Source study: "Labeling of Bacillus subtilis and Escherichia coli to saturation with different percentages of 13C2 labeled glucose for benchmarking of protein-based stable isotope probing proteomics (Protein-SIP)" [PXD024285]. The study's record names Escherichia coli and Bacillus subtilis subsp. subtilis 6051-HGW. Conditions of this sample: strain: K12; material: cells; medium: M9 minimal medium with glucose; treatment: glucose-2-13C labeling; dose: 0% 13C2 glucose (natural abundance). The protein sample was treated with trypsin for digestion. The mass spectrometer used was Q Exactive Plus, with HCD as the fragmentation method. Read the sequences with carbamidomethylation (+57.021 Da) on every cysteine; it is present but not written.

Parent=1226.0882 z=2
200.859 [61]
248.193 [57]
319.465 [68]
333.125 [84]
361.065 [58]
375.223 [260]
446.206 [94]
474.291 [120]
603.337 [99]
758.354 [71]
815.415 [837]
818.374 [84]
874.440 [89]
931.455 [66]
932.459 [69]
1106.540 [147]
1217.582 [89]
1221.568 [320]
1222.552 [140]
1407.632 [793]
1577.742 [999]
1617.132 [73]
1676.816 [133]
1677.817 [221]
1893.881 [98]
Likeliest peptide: LITCASEVGIWDYQPDEVVEK (prob. 99%)
Modifications: only the fixed ones
Elemental formula: C109H167N25O37S
Theoretical neutral mass: 2450.1675 Da
Precursor error: -2.3 ppm
Cleavages seen: 10 of 20
Protein's organism: Escherichia coli
Matched peaks:
333.125,TCA internal
375.223,y3
446.206,ITCA internal
474.291,y4
603.337,y5
815.415,y7
874.440,b8
931.455,b9
932.459,b9 iso1
1106.540,y9
1217.582,precursor-NH3++
1221.568,y10
1407.632,y11
1577.742,y13
1676.816,y14
1677.817,y14 iso1